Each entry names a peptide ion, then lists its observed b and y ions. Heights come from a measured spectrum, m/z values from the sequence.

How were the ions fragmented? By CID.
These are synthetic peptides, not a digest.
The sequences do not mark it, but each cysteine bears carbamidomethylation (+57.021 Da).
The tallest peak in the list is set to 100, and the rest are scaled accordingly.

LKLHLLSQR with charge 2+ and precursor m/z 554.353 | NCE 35
175.119=4.00% = y1
242.186=23.00% = b2
252.150=3.00% = y4(2+)
303.178=5.00% = y2
355.270=25.00% = b3
377.222=16.00% = y6(2+)
390.210=34.01% = y3
433.764=43.99% = y7(2+)
467.298=3.00% = b8(2+)
492.329=23.00% = b4
497.811=34.01% = y8(2+)
503.294=56.01% = y4
605.413=21.00% = b5
616.378=66.02% = y5
718.497=21.00% = b6
753.437=96.00% = y6
805.529=4.00% = b7
866.521=100.00% = y7
933.588=7.00% = b8

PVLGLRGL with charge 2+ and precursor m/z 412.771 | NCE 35
197.128=35.01% = b2
310.213=12.00% = b3
318.713=3.00% = b6(2+)
345.224=2.00% = y3
347.224=2.00% = b7(2+)
367.234=2.00% = b4
458.309=4.00% = y4
480.318=1.00% = b5
515.330=34.01% = y5
628.414=100.00% = y6
727.482=7.00% = y7

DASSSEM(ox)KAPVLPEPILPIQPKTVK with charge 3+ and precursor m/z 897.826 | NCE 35
347.229=1.00% = y3
426.674=2.00% = b8(2+)
455.790=6.00% = y8(2+)
510.719=4.00% = b10(2+)
512.332=8.00% = y9(2+)
560.253=7.00% = b11(2+)
572.377=13.00% = y5
577.210=1.00% = b6
616.795=4.00% = b12(2+)
617.400=81.01% = y11(2+)
665.321=4.00% = b13(2+)
681.921=1.00% = y12(2+)
700.435=3.00% = y6
724.245=3.00% = b7
729.843=4.00% = b14(2+)
730.448=100.00% = y13(2+)
778.369=5.00% = b15(2+)
786.990=29.00% = y14(2+)
813.519=3.00% = y7
834.911=6.00% = b16(2+)
836.524=5.00% = y15(2+)
852.340=4.00% = b8
885.050=10.00% = y16(2+)
910.572=95.02% = y8
920.569=6.00% = y17(2+)
923.378=20.00% = b9
984.616=4.00% = y18(2+)
1020.430=2.00% = b10
1023.656=21.00% = y9
1058.134=7.00% = y19(2+)
1119.499=26.00% = b11
1122.655=5.00% = y20(2+)
1136.740=4.00% = y10
1166.171=2.00% = y21(2+)
1209.688=3.00% = y22(2+)
1223.649=2.00% = b23(2+)
1232.583=85.01% = b12
1233.793=93.99% = y11
1253.203=1.00% = y23(2+)
1273.183=2.00% = b24(2+)
1362.836=4.00% = y12
1458.678=18.01% = b14
1459.888=35.01% = y13
1572.972=1.00% = y14
1668.815=1.00% = b16
1781.899=2.00% = b17

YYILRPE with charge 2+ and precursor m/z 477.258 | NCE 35
148.060=4.00% = y1
245.113=10.00% = y2
314.195=2.00% = y5(2+)
327.134=58.98% = b2
401.214=16.00% = y3
403.732=4.00% = b6(2+)
440.218=22.00% = b3
514.298=40.99% = y4
553.302=6.00% = b4
627.382=100.00% = y5
709.403=12.00% = b5
790.446=4.00% = y6
806.456=5.00% = b6

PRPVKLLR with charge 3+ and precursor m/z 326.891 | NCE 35
175.119=26.54% = y1
176.111=2.04% = b3(2+)
201.147=38.77% = y3(2+)
225.645=6.12% = b4(2+)
254.161=26.54% = b2
265.195=55.08% = y4(2+)
288.203=61.23% = y2
289.692=61.23% = b5(2+)
314.729=18.37% = y5(2+)
346.234=30.62% = b6(2+)
351.214=6.12% = b3
363.255=18.37% = y6(2+)
401.287=100.00% = y3
402.776=28.56% = b7(2+)
441.306=14.28% = y7(2+)
450.282=55.08% = b4
529.382=8.16% = y4
578.377=18.37% = b5